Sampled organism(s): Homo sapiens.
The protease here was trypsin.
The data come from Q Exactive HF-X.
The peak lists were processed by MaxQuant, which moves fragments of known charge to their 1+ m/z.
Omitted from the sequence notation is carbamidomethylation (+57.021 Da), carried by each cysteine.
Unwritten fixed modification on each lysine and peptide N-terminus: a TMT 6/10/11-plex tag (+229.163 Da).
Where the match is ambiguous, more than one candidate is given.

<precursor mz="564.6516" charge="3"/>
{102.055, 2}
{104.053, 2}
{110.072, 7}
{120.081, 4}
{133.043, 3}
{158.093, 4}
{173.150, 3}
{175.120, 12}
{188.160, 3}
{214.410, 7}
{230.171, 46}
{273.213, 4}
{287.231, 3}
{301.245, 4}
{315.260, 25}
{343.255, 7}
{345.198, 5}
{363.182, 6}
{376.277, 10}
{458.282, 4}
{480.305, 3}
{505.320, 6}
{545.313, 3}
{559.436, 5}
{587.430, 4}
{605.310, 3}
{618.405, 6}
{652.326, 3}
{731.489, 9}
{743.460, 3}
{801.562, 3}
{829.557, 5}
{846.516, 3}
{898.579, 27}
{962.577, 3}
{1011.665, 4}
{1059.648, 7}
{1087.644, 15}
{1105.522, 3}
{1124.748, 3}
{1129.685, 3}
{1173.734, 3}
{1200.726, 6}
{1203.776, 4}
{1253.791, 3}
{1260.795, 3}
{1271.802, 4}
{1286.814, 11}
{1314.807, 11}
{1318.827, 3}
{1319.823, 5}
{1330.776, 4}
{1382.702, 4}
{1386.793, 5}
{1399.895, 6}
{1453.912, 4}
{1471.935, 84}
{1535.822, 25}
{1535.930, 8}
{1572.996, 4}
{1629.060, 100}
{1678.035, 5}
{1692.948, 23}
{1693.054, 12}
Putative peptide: KLEEELEGMR
Certainty: 90%
Chemical formula: C67[13C]8H128N16[15N]2O23S | Calculated monoisotopic mass: 1690.9330 Da | Backbone bonds with an ion: 7 of 9 | Species: Homo sapiens | Observed mass: 1690.933 Da
Interpreted peaks: 175.120 [y1], 363.182 [y3], 605.310 [y5], 1105.522 [y9], 587.430 [b1], 829.557 [b3], 1087.644 [b5], 1200.726 [b6], 1386.793 [b8], 158.093 [y1-NH3], 559.436 [a1], 801.562 [a3], 1059.648 [a5], 102.055 [immonium E], 104.053 [immonium M], 230.171 [tag ion]